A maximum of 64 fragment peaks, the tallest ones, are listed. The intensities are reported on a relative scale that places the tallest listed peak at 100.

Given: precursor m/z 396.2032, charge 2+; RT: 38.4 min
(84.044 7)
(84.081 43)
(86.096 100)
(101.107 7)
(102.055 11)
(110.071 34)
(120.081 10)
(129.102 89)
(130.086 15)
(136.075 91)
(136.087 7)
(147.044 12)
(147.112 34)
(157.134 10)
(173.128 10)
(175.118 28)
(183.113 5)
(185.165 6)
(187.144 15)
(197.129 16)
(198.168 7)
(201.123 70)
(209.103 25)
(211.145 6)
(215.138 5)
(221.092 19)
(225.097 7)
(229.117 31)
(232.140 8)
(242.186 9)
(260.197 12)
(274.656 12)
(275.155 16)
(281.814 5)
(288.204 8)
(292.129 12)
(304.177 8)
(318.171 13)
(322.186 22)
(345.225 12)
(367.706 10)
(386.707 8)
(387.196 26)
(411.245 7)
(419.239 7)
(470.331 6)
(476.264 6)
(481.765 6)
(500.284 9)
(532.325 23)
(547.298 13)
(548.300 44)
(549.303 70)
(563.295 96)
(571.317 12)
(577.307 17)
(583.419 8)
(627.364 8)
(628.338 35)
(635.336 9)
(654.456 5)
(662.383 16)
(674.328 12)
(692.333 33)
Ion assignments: 175.118: y_1, 232.140: y_2, 345.225: y_3, 476.264: y_4, 563.295: y_5, 692.333: y_6, 229.117: b_2, 674.328: y_6-H2O, 201.123: a_2, 84.044: immonium E-H2O, 86.096: immonium L/I, 102.055: immonium E
Match: VESMLGR - 90%
Molecular formula: C32H58N10O11S | Theoretical neutral mass: 790.4007 Da | Error: -11.2 ppm | Protein match: Sorbitol dehydrogenase (Sord, G3H0S4) | Location: 236-242 | Species: Cricetulus griseus

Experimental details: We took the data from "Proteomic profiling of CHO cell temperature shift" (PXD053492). Origin (species): Cricetulus griseus. Conditions of this sample: strain: CHO-K1 (monoclonal antibody producing); material: cells; medium: SFM-II; treatment: temperature shift to 31 °C. Protease for the digest: trypsin. MS instrument: Orbitrap Eclipse | fragmentation: HCD.